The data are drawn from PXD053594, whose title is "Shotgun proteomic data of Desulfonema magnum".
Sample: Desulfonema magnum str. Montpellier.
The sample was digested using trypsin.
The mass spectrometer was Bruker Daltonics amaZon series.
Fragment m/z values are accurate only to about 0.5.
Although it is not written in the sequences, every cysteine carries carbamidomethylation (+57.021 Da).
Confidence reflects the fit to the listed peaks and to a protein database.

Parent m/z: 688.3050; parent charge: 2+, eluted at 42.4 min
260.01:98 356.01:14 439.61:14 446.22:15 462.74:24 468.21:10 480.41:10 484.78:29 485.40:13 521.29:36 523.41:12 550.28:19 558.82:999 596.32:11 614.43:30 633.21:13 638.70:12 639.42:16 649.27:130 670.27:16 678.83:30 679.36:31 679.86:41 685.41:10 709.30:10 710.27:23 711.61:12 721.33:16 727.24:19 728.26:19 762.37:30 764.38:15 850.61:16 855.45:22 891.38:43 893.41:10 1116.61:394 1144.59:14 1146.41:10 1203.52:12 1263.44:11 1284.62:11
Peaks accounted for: 521.29 is y(4), 649.27 is y(5), 762.37 is y(6), 891.38 is y(7), 1116.61 is y(9), 558.82 is y(9) 2+, 260.01 is b(2), 614.43 is b(5), 855.45 is b(7), 710.27 is b(6)-NH3, 679.36 is precursor-H2O 2+
Rank 1: VCPQEIQCEGR
Reliability: 0.99
PTMs: only the fixed ones | Molecular formula: C54H90N18O20S2 | Calculated mass: 1374.6020 Da | Error: -4.8 ppm | Matched intensity: 79% | Bonds covered: 5 of 10 | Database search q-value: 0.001 | Protein match: Glutamate synthase (NADPH), homotetrameric (dnm_073720, A0A975BU42) | Location: 97-107 | Protein's organism: Desulfonema magnum | Measured neutral mass: 1374.595 Da | Stretches of unproven order: V1-C2, P3-Q4, C8-R11